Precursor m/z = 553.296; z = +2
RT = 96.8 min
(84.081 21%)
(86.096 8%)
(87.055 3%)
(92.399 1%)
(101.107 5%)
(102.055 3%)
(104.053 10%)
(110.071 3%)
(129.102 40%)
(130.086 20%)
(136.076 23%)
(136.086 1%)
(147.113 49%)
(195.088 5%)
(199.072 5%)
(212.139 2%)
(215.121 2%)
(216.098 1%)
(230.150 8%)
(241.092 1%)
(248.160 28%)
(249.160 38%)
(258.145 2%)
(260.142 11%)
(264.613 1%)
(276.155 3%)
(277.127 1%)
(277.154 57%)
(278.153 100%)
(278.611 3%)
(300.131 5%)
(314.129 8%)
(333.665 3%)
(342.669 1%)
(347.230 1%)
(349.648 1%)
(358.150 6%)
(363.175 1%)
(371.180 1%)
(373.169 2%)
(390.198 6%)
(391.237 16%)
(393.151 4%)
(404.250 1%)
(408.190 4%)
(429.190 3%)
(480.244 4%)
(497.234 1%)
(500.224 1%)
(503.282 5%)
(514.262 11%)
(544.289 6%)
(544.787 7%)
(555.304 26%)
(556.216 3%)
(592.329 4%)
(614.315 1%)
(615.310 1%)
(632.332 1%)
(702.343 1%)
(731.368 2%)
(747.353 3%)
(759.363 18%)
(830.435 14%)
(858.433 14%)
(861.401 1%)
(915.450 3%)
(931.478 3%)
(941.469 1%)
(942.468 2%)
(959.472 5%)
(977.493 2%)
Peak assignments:
147.113,y1
248.160,y2
347.230,y3
404.250,y4
592.329,y6
514.262,b4
615.310,b5
702.343,b6
759.363,b7
858.433,b8
959.472,b9
480.244,b9++
129.102,y1-H2O
130.086,y1-NH3
230.150,y2-H2O
931.478,y9-H2O
497.234,b4-NH3
342.669,b6-H2O++
371.180,b7-H2O++
941.469,b9-H2O
731.368,a7
830.435,a8
544.289,p-H2O++
544.787,p-NH3++
258.145,internal-GVT
84.081,imm K-NH3
86.096,imm L/I
101.107,imm K
102.055,imm E
Peptide: RELDTSGVTK
How sure: near certain
Mods: none
Calculated mass: 1104.5775 Da
Matched intensity: 42%
Taxon: Helicobacter pylori
Precursor neutral mass: 1104.577 Da
Residues whose order the peaks leave open: R1-D4

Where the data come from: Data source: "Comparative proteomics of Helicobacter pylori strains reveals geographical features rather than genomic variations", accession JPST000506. Sample conditions: organism: Helicobacter pylori. Proteolysis: trypsin.